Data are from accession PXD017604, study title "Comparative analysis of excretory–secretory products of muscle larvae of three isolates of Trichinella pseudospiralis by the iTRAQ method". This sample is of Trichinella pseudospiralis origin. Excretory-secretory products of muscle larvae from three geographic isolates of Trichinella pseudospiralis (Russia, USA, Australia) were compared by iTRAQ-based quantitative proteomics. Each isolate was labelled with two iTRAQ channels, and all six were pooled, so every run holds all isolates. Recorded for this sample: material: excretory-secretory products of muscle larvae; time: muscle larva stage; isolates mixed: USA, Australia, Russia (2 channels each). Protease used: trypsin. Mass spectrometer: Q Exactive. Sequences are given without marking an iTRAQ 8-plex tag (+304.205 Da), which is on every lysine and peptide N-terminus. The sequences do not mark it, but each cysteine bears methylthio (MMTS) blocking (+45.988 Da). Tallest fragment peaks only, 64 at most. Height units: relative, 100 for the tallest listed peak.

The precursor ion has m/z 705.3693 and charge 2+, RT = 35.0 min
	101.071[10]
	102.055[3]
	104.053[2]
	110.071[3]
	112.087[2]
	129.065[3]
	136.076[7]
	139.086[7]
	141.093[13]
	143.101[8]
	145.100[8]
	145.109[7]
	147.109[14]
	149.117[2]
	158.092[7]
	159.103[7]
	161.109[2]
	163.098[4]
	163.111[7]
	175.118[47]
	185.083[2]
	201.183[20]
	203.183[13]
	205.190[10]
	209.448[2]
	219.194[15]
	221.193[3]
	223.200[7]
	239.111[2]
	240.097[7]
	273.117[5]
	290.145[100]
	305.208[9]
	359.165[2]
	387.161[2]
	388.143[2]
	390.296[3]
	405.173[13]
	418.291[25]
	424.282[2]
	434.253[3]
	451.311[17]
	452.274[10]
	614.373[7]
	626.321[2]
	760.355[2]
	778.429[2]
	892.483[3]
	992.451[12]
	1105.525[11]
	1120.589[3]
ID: ITMQNLN(deam)DR
Reliability: low, 50%
Alternative assignments: LTMQNLN(deam)DR, low, 50%
Neutral mass: 1408.724 Da
What each peak is, assuming the first:
101.071: imm. Q
104.053: imm. M
112.087: imm. R-NH3
158.092: y1-NH3
175.118: y1
273.117: y2-NH3
290.145: y2
387.161: y3-H2O
388.143: y3-NH3
390.296: a1
405.173: y3
418.291: b1
760.355: y6
778.429: b4
892.483: b5
992.451: y8
1120.589: b7